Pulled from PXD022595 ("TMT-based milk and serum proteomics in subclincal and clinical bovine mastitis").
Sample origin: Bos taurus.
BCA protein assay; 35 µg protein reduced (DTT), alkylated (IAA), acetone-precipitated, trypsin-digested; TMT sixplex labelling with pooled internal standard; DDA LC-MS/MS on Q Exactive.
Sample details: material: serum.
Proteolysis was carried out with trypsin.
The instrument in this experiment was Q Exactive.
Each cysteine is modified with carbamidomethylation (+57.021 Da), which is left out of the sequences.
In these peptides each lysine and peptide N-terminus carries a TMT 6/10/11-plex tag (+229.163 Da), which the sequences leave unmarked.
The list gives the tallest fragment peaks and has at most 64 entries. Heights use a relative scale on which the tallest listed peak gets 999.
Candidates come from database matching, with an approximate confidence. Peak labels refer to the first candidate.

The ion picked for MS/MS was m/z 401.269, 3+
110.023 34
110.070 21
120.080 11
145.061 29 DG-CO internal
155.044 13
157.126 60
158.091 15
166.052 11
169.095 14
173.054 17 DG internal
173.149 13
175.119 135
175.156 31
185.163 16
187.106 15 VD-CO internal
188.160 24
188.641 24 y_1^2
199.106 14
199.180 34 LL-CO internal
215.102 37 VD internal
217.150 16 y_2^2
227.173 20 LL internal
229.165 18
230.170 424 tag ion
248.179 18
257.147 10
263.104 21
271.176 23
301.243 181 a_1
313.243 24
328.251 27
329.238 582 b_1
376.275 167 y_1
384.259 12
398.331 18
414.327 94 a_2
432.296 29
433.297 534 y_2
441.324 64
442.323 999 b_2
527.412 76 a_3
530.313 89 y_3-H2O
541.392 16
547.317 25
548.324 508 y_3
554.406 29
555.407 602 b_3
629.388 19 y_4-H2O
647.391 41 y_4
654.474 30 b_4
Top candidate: VLLVDGK, probability 99%
Formula: C50[13C]8H102N10[15N]2O14 | Bond coverage: 6 of 6 | Protein match: Alpha-2-macroglobulin (A2M, Q7SIH1) | Taxon: Bos taurus | Residues whose order the peaks leave open: none